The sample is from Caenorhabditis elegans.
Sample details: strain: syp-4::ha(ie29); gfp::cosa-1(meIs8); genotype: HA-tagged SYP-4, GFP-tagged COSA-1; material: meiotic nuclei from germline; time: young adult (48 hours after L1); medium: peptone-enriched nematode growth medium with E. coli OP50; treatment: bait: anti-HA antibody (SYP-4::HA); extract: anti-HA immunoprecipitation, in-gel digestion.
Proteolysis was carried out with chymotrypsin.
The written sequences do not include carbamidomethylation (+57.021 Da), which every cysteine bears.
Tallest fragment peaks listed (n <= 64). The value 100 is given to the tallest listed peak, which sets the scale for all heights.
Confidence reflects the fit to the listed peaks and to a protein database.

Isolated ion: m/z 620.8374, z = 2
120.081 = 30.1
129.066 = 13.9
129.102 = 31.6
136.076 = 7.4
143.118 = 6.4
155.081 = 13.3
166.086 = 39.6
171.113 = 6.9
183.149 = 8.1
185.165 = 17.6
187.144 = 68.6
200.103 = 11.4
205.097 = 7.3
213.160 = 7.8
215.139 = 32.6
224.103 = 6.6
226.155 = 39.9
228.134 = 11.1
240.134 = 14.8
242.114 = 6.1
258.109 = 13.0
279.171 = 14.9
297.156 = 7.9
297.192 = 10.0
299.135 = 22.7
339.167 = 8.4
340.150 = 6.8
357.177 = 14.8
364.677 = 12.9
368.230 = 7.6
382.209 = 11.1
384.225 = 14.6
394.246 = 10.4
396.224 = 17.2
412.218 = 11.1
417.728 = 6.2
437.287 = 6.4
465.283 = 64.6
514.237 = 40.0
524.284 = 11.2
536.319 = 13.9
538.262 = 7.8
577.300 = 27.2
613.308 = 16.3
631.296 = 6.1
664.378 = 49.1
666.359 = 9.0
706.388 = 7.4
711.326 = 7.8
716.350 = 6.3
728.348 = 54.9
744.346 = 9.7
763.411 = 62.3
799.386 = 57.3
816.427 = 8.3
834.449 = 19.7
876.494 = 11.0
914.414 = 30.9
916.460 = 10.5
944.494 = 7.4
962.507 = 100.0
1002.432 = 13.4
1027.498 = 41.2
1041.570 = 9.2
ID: GAAPKPAAPSGGLF
Assignment confidence: 99%
Close rivals: none
Modifications: none
Elemental formula: C57H89N15O16
Calculated mass: 1239.6612 Da
Precursor mass error: -0.7 ppm
Share of listed intensity explained: 38%
Bond coverage: 7 of 13
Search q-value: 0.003
Residues whose order the peaks leave open: G1-A2, P6-A8, P9-G12
Matched peaks: Imm-F = 120.081 | b2+ = 129.066 | y1+ = 166.086 | b3+ = 200.103 | int PSG-H2O = 224.103 | int GGL = 228.134 | int AAP = 240.134 | int PSG = 242.114 | y2+ = 279.171 | b4+ = 297.156 | int APK = 297.192 | int PSGG = 299.135 | int AAPK = 368.230 | int APKP = 394.246 | int PSGGL = 412.218 | int PKPAA = 465.283 | y6+ = 577.300 | b8+ = 664.378 | y9+ = 816.427 | b12-H2O+ = 944.494 | b12+ = 962.507 | y11+ = 1041.570